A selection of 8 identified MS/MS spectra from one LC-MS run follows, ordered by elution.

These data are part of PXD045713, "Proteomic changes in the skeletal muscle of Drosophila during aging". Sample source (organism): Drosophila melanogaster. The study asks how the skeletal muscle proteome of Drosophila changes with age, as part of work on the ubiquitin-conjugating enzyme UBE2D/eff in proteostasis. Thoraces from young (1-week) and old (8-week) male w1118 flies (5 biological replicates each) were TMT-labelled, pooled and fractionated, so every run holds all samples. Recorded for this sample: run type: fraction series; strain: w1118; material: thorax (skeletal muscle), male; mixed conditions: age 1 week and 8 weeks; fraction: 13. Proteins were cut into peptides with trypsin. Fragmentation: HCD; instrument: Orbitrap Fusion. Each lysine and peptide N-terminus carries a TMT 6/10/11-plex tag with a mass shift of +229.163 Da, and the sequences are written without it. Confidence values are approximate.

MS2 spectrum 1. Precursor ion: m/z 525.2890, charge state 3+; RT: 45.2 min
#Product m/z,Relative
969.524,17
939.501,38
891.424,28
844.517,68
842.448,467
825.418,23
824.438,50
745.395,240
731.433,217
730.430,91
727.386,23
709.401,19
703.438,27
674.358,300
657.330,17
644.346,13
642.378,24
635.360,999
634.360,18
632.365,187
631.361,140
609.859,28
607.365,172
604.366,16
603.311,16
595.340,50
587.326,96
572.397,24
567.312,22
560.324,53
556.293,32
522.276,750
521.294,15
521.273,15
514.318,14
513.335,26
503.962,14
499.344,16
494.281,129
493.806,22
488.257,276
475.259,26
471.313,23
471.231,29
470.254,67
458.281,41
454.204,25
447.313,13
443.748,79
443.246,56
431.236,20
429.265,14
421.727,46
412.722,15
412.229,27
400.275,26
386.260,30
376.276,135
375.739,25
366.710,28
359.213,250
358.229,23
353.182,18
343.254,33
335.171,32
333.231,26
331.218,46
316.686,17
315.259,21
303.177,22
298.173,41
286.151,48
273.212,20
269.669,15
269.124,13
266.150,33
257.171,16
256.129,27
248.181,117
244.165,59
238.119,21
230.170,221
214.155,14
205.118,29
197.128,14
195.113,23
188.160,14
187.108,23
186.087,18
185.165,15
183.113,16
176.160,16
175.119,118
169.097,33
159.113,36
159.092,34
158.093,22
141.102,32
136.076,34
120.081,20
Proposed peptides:
  EYLPPASVGQQR, near certain, 99%
Modified residues: only the fixed ones; Calculated monoisotopic mass: 1572.8463 Da
Assignments: 136.08: Y immonium | 141.10: internal PA-CO | 158.09: y1-NH3 | 159.11: internal SV-CO | 169.10: internal PA | 175.12: y1 | 186.09: internal GQ | 187.11: internal SV | 195.11: internal PP | 230.17: cleaved tag | 238.12: internal PAS-H2O | 256.13: internal PAS | 266.15: internal PPA | 286.15: y2-NH3 | 303.18: y2 | 331.22: a1 | 353.18: internal PPAS | 359.21: b1 | 412.72: y8-H2O 2+ | 421.73: y8 2+ | 431.24: y3 | 470.25: y9 2+ | 471.23: y4-NH3 | 488.26: y4 | 494.28: a2 | 522.28: b2 | 587.33: y5 | 607.37: a3 | 635.36: b3 | 657.33: y6-NH3 | 674.36: y6 | 727.39: y7-H2O | 745.40: y7 | 824.44: y8-H2O | 825.42: y8-NH3 | 842.45: y8 | 939.50: y9 | 969.52: b7-H2O

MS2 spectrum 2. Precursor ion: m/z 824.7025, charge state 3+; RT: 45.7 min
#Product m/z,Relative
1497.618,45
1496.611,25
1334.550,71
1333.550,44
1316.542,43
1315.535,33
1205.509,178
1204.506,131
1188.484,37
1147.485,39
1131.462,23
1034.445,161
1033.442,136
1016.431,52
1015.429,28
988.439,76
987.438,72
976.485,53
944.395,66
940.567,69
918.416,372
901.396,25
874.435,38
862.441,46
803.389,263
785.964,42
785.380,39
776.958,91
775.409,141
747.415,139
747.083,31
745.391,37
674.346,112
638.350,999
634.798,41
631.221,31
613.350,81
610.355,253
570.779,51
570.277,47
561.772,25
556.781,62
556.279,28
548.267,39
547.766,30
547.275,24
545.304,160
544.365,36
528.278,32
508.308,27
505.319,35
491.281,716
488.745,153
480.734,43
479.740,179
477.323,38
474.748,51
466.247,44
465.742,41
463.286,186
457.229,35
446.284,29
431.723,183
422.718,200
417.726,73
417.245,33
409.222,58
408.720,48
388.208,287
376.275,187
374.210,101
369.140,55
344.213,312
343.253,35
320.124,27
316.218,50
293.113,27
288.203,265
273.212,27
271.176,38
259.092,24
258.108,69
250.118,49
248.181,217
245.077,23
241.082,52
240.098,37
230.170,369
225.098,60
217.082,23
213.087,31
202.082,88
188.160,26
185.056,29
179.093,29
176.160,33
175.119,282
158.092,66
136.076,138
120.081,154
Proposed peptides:
  NFFHSNYEGNDDEEQEIR, near certain, 99%
Modified residues: only the fixed ones; Calculated monoisotopic mass: 2471.0829 Da; Source protein: Terribly reduced optic lobes, isoform BD (trol, A0ACD4DAU3); Residues: 261-278
Assignments: 120.08: F immonium | 136.08: Y immonium | 158.09: y1-NH3 | 175.12: y1 | 202.08: internal SN | 217.08: internal DE-CO | 225.10: internal HS | 230.17: cleaved tag | 240.10: internal EQ-H2O | 241.08: internal EE-H2O | 245.08: internal DE | 258.11: internal EQ | 259.09: internal EE | 271.18: y2-NH3 | 288.20: y2 | 293.11: internal YE | 316.22: a1 | 344.21: b1 | 388.21: b4 2+ | 417.25: y3 | 422.72: b5-H2O 2+ | 431.72: b5 2+ | 463.29: a2 | 479.74: b6-H2O 2+ | 488.75: b6 2+ | 491.28: b2 | 528.28: y4-NH3 | 545.30: y4 | 570.28: b7 2+ | 570.78: b7 2+ isotope | 610.36: a3 | 634.80: b8 2+ | 638.35: b3 | 674.35: y5 | 747.42: a4 | 775.41: b4 | 785.38: y6-H2O | 803.39: y6 | 862.44: b5 | 901.40: y7-NH3 | 918.42: y7 | 976.49: b6 | 1015.43: y8-H2O | 1033.44: y8 | 1034.45: y8 isotope | 1147.49: y9 | 1204.51: y10 | 1205.51: y10 isotope | 1315.54: y11-H2O | 1316.54: y11-H2O isotope | 1333.55: y11 | 1334.55: y11 isotope | 1496.61: y12

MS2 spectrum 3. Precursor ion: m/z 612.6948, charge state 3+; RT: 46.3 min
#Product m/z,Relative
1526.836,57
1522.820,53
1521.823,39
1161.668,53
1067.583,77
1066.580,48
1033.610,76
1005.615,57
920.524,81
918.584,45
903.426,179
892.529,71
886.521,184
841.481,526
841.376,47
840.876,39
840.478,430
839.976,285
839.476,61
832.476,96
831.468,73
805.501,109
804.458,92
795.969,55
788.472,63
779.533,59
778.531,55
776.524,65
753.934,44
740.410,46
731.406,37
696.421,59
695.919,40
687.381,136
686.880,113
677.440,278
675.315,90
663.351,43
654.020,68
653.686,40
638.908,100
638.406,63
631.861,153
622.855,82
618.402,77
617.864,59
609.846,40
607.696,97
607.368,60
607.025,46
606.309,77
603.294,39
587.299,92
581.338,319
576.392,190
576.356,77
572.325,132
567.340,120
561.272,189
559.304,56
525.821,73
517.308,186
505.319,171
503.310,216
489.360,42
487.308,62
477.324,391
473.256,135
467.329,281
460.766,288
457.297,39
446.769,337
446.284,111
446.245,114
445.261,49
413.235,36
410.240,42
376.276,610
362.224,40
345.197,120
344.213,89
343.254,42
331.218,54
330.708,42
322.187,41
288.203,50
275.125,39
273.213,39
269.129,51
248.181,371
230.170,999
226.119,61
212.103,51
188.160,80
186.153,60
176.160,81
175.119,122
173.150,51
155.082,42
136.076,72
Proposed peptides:
  TDDNLDSLKK, very likely, 90%
Modified residues: only the fixed ones; Calculated monoisotopic mass: 1835.0609 Da
Assignments: 230.17: cleaved tag | 331.22: b1 | 376.28: y1 | 446.25: b2 | 467.33: y4 2+ | 561.27: b3 | 607.03: prec-NH3 3+ | 638.41: y7 2+ | 675.32: b4 | 695.92: y8 2+ | 696.42: y8 2+ isotope | 903.43: b6

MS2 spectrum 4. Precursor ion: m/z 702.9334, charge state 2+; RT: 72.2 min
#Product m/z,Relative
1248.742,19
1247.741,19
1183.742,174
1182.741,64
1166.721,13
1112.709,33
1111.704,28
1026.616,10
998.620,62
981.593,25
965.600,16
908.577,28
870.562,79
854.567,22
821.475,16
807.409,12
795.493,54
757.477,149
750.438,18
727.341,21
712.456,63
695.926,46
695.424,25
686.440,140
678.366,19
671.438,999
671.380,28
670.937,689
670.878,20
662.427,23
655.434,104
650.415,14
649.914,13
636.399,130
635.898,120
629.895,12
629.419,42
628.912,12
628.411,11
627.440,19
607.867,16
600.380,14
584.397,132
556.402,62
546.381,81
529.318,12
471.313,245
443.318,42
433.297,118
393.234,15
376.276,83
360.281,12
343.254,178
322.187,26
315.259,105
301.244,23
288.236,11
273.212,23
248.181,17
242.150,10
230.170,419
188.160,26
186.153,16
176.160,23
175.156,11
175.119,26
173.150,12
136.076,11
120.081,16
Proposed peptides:
  LQLAGM[Oxidation]LGK, near certain, 99%
Modified residues: oxidation on M6; Calculated monoisotopic mass: 1403.8576 Da; Source protein: MICOS complex subunit Mic60 (Mitofilin, P91928); Residues: 514-522
Assignments: 230.17: cleaved tag | 242.15: internal LAG | 315.26: a1 | 343.25: b1 | 376.28: y1 | 433.30: y2 | 443.32: a2 | 471.31: b2 | 546.38: y3 | 556.40: a3 | 584.40: b3 | 627.44: a4 | 629.42: y4-CH4SO | 655.43: b4 | 670.94: prec-CH4SO 2+ | 671.44: prec-CH4SO 2+ isotope | 686.44: y5-CH4SO | 695.42: b5-NH3 | 712.46: b5 | 750.44: y5 | 757.48: y6-CH4SO | 795.49: b6-CH4SO | 821.48: y6 | 870.56: y7-CH4SO | 908.58: b7-CH4SO | 965.60: b8-CH4SO | 998.62: y8-CH4SO

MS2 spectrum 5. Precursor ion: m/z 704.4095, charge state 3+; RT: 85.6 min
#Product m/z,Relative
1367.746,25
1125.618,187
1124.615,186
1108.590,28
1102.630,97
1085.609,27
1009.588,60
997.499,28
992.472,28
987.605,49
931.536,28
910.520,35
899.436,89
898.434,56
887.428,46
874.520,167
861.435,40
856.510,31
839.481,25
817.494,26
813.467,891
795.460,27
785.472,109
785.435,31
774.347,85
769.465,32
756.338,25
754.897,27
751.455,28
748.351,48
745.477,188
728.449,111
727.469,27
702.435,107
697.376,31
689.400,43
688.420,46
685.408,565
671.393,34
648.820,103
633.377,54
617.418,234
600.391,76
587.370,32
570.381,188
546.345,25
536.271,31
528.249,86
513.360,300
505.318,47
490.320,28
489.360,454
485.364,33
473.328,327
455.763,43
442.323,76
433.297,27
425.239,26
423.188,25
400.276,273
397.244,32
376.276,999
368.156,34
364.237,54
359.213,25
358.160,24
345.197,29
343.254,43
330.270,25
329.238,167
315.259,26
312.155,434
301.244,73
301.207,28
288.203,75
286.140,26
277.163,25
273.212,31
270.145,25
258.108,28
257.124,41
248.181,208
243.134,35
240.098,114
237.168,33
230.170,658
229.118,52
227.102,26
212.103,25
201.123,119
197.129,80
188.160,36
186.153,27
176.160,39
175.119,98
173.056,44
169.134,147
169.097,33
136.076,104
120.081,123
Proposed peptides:
  VAIGDQPVDIEQQIK, near certain, 99%
Modified residues: only the fixed ones; Calculated monoisotopic mass: 2110.2040 Da
Assignments: 169.13: internal PV-CO | 173.06: internal GD | 197.13: internal PV | 201.12: internal DI-CO | 229.12: internal DI | 230.17: cleaved tag | 240.10: internal EQ-H2O | 243.13: internal IE | 257.12: internal QQ | 258.11: internal EQ | 286.14: internal IGD | 301.24: a1 | 312.16: internal PVD | 329.24: b1 | 358.16: internal DIE | 376.28: y1 | 400.28: b2 | 425.24: internal PVDI | 485.36: a3 | 489.36: y2 | 513.36: b3 | 570.38: b4 | 600.39: y3-NH3 | 617.42: y3 | 685.41: b5 | 727.47: y4-H2O | 728.45: y4-NH3 | 745.48: y4 | 785.47: a6 | 795.46: b6-H2O | 813.47: b6 | 856.51: y5-H2O | 874.52: y5 | 910.52: b7 | 987.61: y6 | 1009.59: b8 | 1085.61: y7-NH3 | 1102.63: y7 | 1124.62: b9 | 1125.62: b9 isotope

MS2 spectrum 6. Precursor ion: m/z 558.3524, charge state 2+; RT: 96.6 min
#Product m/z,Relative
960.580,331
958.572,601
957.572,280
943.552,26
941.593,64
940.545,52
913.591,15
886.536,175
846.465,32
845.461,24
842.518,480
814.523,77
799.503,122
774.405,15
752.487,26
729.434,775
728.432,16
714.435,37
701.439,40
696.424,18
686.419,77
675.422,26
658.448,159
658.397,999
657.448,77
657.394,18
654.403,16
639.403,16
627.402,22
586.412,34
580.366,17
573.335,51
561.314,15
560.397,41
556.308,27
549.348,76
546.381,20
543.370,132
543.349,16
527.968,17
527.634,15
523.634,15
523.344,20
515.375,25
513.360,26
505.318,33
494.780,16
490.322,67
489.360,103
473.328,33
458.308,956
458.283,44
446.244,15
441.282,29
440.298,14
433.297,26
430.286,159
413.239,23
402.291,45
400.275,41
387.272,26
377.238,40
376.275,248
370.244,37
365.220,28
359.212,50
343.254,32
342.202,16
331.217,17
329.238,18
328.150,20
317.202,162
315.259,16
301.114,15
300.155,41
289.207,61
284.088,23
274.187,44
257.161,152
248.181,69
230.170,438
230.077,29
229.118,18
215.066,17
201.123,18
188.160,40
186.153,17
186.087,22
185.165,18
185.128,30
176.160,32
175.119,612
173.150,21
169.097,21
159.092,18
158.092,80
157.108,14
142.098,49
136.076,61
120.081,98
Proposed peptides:
  SLLDALVR, near certain, 99%
Modified residues: only the fixed ones; Calculated monoisotopic mass: 1114.6913 Da
Assignments: 157.11: y1-H2O | 158.09: y1-NH3 | 175.12: y1 | 185.13: internal AL | 201.12: internal LD-CO | 229.12: internal LD | 230.17: cleaved tag | 257.16: y2-NH3 | 274.19: y2 | 289.21: a1 | 300.16: internal LDA | 317.20: b1 | 342.20: internal LLD | 370.24: y3-NH3 | 387.27: y3 | 402.29: a2 | 413.24: internal LLDA | 430.29: b2 | 440.30: y4-H2O | 441.28: y4-NH3 | 458.31: y4 | 515.38: a3 | 543.37: b3 | 549.35: prec-H2O 2+ | 556.31: y5-NH3 | 573.34: y5 | 658.40: b4 | 686.42: y6 | 701.44: a5 | 729.43: b5 | 799.50: y7 | 814.52: a6 | 842.52: b6 | 913.59: a7 | 941.59: b7

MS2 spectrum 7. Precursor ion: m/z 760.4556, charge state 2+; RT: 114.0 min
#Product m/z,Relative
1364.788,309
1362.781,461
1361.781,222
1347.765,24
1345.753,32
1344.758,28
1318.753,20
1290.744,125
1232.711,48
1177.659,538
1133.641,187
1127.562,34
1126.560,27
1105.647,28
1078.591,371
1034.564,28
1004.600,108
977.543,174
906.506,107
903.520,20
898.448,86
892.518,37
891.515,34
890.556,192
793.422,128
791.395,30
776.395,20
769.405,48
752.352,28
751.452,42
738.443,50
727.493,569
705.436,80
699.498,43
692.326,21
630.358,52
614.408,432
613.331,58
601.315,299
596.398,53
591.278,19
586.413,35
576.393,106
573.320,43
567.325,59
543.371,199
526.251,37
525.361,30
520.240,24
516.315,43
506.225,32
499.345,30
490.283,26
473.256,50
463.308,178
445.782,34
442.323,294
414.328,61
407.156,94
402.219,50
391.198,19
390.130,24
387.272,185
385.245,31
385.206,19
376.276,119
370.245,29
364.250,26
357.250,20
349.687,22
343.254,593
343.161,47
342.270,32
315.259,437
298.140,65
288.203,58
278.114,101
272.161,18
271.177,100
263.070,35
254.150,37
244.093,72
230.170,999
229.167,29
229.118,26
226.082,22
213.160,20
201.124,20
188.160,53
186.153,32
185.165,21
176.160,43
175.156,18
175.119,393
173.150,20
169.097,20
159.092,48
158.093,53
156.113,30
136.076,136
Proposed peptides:
  IVTAIYNEVLR, near certain, 99%
Modified residues: only the fixed ones; Calculated monoisotopic mass: 1518.8973 Da
Assignments: 136.08: Y immonium | 158.09: y1-NH3 | 175.12: y1 | 185.17: internal VL-CO | 201.12: internal VT | 213.16: internal VL | 226.08: internal NE-H2O | 229.12: internal EV | 230.17: cleaved tag | 244.09: internal NE | 254.15: internal VTA-H2O | 271.18: y2-NH3 | 272.16: internal VTA | 278.11: internal YN | 288.20: y2 | 315.26: a1 | 343.16: internal NEV | 343.25: b1 | 370.25: y3-NH3 | 385.25: internal VTAI | 387.27: y3 | 391.20: internal IYN | 407.16: internal YNE | 414.33: a2 | 442.32: b2 | 506.23: internal YNEV | 516.32: y4 | 520.24: internal IYNE | 525.36: b3-H2O | 543.37: b3 | 586.41: a4 | 596.40: b4-H2O | 613.33: y5-NH3 | 614.41: b4 | 630.36: y5 | 699.50: a5 | 727.49: b5 | 751.45: prec-H2O 2+ | 776.40: y6-NH3 | 793.42: y6 | 890.56: b6 | 906.51: y7 | 977.54: y8 | 1004.60: b7 | 1078.59: y9 | 1105.65: a8 | 1133.64: b8 | 1177.66: y10 | 1232.71: b9
Likely also present: GDAQPAEIDM[Oxidation]LWEISK [z=3] - 376.28: y1 | 402.22: b2 | 463.31: y2 | 473.26: b3 | 576.39: y3 | 601.32: b4 | 705.44: y4 | 769.41: b6 | 891.52: y5 | 898.45: b7 | 1126.56: b9

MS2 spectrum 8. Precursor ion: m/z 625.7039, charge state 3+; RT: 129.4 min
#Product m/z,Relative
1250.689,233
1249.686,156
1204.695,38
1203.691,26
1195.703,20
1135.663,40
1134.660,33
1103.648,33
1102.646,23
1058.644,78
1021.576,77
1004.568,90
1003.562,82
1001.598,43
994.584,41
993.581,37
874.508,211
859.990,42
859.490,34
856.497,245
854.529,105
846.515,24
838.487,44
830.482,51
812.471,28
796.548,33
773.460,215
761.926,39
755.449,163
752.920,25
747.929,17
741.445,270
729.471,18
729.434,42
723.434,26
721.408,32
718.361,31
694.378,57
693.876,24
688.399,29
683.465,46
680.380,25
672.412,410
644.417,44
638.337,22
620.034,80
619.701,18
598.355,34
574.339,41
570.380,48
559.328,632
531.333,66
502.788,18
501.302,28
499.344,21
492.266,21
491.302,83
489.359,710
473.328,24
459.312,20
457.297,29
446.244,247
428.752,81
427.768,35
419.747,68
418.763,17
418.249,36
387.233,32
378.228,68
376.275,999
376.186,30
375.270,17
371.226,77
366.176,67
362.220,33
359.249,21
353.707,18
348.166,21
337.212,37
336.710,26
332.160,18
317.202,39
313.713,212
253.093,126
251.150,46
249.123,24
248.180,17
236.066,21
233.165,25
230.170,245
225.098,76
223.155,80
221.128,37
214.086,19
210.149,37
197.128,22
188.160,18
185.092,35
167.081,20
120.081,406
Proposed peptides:
  SELITTFLDHIK, near certain, 99%
Modified residues: only the fixed ones; Calculated monoisotopic mass: 1874.0919 Da; Source protein: Cullin-2 (Cul2, Q9V9R2); Residues: 322-333
Assignments: 120.08: F immonium | 221.13: internal TF-CO | 223.16: internal HI-CO | 225.10: internal DH-CO | 230.17: cleaved tag | 249.12: internal TF | 251.15: internal HI | 253.09: internal DH | 313.71: y3 2+ | 317.20: b1 | 359.25: y1-NH3 | 362.22: y4-H2O 2+ | 366.18: internal LDH | 371.23: y4 2+ | 376.19: internal FLD | 376.28: y1 | 418.25: a2 | 418.76: y5-H2O 2+ | 427.77: y5 2+ | 446.24: b2 | 489.36: y2 | 501.30: y6 2+ | 531.33: a3 | 559.33: b3 | 619.70: prec-H2O 3+ | 620.03: prec-NH3 3+ | 644.42: a4 | 672.41: b4 | 693.88: b10 2+ | 723.43: y4-H2O | 741.45: y4 | 755.45: b5-H2O | 773.46: b5 | 846.52: a6 | 854.53: y5 | 856.50: b6-H2O | 874.51: b6 | 993.58: a7 | 994.58: a7 isotope | 1001.60: y6 | 1003.56: b7-H2O | 1004.57: b7-H2O isotope | 1021.58: b7 | 1102.65: y7 | 1134.66: b8 | 1135.66: b8 isotope | 1203.69: y8 | 1204.70: y8 isotope | 1249.69: b9 | 1250.69: b9 isotope